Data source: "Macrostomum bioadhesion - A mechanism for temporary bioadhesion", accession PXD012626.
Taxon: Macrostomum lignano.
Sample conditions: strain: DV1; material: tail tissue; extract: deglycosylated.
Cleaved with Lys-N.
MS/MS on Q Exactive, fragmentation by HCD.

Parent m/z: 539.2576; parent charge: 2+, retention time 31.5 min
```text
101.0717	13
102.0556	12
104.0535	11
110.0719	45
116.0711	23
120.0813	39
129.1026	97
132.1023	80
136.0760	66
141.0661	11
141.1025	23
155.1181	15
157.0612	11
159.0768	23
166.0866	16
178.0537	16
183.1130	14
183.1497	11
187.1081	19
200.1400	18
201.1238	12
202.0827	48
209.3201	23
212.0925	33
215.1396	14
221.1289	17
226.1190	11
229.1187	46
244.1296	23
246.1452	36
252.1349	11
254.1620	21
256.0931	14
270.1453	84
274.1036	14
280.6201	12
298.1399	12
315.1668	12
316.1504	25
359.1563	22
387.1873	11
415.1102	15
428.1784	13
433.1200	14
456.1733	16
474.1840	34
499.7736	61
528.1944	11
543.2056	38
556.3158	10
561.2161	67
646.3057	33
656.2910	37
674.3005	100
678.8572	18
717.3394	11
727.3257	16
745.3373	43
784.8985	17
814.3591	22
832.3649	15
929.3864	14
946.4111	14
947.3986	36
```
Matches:
* KDDDSIASNL	99%
Modified residues: none
Molecular formula: C43H72N12O20
Calculated monoisotopic mass: 1076.4986 Da
Error: +1.9 ppm
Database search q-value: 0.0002
Precursor neutral mass: 1076.501 Da
Residues whose order the peaks leave open: K1-D2
Matched peaks:
132.1023	y1
246.1452	y2
244.1296	b2
359.1563	b3
474.1840	b4
561.2161	b5
674.3005	b6
745.3373	b7
832.3649	b8
946.4111	b9
229.1187	y2-17
315.1668	y3-18
316.1504	y3-17
387.1873	y4-17
226.1190	b2-18
456.1733	b4-18
543.2056	b5-18
656.2910	b6-18
727.3257	b7-18
814.3591	b8-18
929.3864	b9-17
646.3057	a6
717.3394	a7
433.1200	int(DDDS)